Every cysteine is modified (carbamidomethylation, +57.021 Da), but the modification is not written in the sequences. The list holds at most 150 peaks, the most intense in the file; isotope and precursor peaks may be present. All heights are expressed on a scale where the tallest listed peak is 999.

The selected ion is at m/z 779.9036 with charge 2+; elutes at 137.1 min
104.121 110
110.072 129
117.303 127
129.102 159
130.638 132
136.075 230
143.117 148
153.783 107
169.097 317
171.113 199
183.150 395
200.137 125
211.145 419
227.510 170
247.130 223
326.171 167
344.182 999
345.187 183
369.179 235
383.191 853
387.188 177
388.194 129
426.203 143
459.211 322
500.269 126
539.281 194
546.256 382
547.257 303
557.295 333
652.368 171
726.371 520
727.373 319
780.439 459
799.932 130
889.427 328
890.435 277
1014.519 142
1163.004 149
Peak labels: 247.130: y2 | 344.182: y3 | 459.211: y4 | 726.371: y7 | 889.427: y8 | 171.113: b2 | 387.188: b4 | 500.269: b5 | 557.295: b6 | 326.171: y3-H2O | 369.179: b4-H2O | 539.281: b6-H2O | 652.368: b7-H2O | 143.117: a2 | 169.097: internal PA | 183.150: internal PL-CO | 211.145: internal PL | 383.191: internal PAVD | 136.075: imm(Y) | 345.187: y3 M+1 | 727.373: y7 M+1 | 890.435: y8 M+1
Top hit: GISELGIYPAVDPLD (99%)
Mods: none | Monoisotopic mass: 1557.7926 Da | Backbone bonds with an ion: 9 of 14 | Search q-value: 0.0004 | From protein: ATP synthase subunit beta, mitochondrial (ATP2, P00830) | Neutral mass: 1557.793 Da | Specificity: one end was not made by the enzyme

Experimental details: The sample material stems from Saccharomyces cerevisiae. Experimental condition: material: mitochondria. Proteins were subjected to digestion with trypsin. MS instrument: Orbitrap Exploris 480.